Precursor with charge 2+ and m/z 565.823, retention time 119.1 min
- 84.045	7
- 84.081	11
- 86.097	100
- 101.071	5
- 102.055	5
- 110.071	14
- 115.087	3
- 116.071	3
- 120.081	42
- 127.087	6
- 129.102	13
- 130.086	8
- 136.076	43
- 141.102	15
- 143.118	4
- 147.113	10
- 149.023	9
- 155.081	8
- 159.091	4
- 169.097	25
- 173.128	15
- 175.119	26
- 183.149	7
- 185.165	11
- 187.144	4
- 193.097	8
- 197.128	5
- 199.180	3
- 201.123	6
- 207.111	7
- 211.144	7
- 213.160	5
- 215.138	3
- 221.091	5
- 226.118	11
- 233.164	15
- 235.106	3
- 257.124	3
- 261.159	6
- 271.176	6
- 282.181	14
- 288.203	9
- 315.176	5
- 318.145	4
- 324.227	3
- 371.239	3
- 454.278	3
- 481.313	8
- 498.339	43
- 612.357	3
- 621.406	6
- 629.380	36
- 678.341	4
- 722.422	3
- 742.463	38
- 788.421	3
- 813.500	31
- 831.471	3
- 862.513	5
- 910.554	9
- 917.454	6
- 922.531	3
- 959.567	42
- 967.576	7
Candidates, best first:
1. YGPALMPILR [secure]
Mods: none | Calculated mass: 1129.6318 Da | Matched intensity: 60% | Bonds covered: 8 of 9 | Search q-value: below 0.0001 | Residues the ladder does not order: P7-I8
Assignments:
- 84.045	7 = n/a
- 84.081	11 = n/a
- 86.097	100 = immonium L/I
- 101.071	5 = n/a
- 102.055	5 = n/a
- 110.071	14 = n/a
- 115.087	3 = n/a
- 116.071	3 = n/a
- 120.081	42 = n/a
- 127.087	6 = GP-CO internal
- 129.102	13 = n/a
- 130.086	8 = n/a
- 136.076	43 = immonium Y
- 141.102	15 = PA-CO internal
- 143.118	4 = n/a
- 147.113	10 = n/a
- 149.023	9 = n/a
- 155.081	8 = GP internal
- 159.091	4 = n/a
- 169.097	25 = PA internal
- 173.128	15 = n/a
- 175.119	26 = y1
- 183.149	7 = PI-CO internal
- 185.165	11 = n/a
- 187.144	4 = n/a
- 193.097	8 = a2
- 197.128	5 = n/a
- 199.180	3 = n/a
- 201.123	6 = n/a
- 207.111	7 = n/a
- 211.144	7 = PI internal
- 213.160	5 = n/a
- 215.138	3 = n/a
- 221.091	5 = b2
- 226.118	11 = GPA internal
- 233.164	15 = n/a
- 235.106	3 = n/a
- 257.124	3 = n/a
- 261.159	6 = n/a
- 271.176	6 = y2-NH3
- 282.181	14 = PAL internal
- 288.203	9 = y2
- 315.176	5 = n/a
- 318.145	4 = b3
- 324.227	3 = PIL internal
- 371.239	3 = n/a
- 454.278	3 = n/a
- 481.313	8 = y4-NH3
- 498.339	43 = y4
- 612.357	3 = y5-NH3
- 621.406	6 = n/a
- 629.380	36 = y5
- 678.341	4 = n/a
- 722.422	3 = n/a
- 742.463	38 = y6
- 788.421	3 = n/a
- 813.500	31 = y7
- 831.471	3 = n/a
- 862.513	5 = n/a
- 910.554	9 = y8
- 917.454	6 = n/a
- 922.531	3 = n/a
- 959.567	42 = n/a
- 967.576	7 = y9

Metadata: The material is from Schistosoma mansoni. Conditions of this sample: material: male posterior third (back end); time: adult, 45 days after mouse infection; sex: male. Digestion protease: trypsin.